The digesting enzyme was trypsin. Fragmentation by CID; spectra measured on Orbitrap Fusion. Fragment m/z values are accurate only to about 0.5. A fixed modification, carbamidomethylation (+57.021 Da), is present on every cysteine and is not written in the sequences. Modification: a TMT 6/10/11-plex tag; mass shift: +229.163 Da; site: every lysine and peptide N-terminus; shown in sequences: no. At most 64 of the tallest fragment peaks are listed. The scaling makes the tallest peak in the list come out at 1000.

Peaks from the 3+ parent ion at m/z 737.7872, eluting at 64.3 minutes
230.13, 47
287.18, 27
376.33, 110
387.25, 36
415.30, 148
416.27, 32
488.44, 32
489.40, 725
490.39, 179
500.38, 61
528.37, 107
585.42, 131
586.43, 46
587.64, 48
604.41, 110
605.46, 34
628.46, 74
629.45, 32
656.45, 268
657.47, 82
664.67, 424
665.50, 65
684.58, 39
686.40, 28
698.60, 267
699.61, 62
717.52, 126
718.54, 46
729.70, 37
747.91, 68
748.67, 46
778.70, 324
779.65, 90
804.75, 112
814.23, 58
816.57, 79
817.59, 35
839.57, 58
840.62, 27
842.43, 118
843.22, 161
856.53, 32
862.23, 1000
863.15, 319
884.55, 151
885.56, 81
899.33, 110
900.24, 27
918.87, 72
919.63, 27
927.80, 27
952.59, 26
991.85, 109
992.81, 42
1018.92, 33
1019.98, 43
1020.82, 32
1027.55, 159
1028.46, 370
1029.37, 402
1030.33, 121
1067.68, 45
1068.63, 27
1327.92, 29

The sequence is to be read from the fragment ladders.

The 3+ precursor at m/z 737.7872 corresponds to a neutral mass of 2210.340 Da.

Series: y; read from: C-terminus; start: water plus a proton (19.018):
y1 376.33: +357.31 = K(+229.16)
y2 489.40: +113.07 = L/I
y3 604.41: +115.01 = D
y4 717.52: +113.11 = L/I
y5 816.57: +99.05 = V
y? 1327.92: +511.35 = unidentified residues
The last y ion falls 883.43 short of MH+, which corresponds to unidentified residues

b ions read from the N-terminal end; the starting point is a proton (1.007):
b1 287.18: +286.17 = G with the terminal +229.16
b2 415.30: +128.12 = Q
b3 528.37: +113.07 = L/I
b4 585.42: +57.05 = G
b5 656.45: +71.03 = A
b7 884.55: +228.10 = possibly D + L/I, or E + V, or M + P, or N + N (order not shown)

Putting the steps together: GQLGA{228.10}{511.35}VLDLK. This is not a full sequence. I and L are not distinguished.

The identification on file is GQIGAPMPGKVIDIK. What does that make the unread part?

- PM: calculated 228.093, observed 228.10
- PGK[TMT6plex]: calculated 511.332, observed 511.35
Whole peptide: calculated 2210.343 Da, measured 2210.340.

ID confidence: 99%
Peak identities: 376.33 (y1 +K), 489.40 (y2 +I), 604.41 (y3 +D), 717.52 (y4 +I), 816.57 (y5 +V), 587.64 (y6++ +K), 1327.92 (y8 +PG), 664.67 (y8++), 778.70 (y10++ +PM), 814.23 (y11++ +A), 842.43 (y12++ +G), 899.33 (y13++ +I), 287.18 (b1 +G), 415.30 (b2 +Q), 528.37 (b3 +I), 585.42 (b4 +G), 656.45 (b5 +A), 884.55 (b7 +PM), 698.60 (b10++ +PGK), 747.91 (b11++ +V), 804.75 (b12++ +I), 862.23 (b13++ +D), 387.25 (a2), 500.38 (a3), 628.46 (a5), 416.27 (b2 M+1), 490.39 (y2 M+1), 605.46 (y3 M+1), 657.47 (b5 M+1), 718.54 (y4 M+1), 817.59 (y5 M+1), 885.56 (b7 M+1)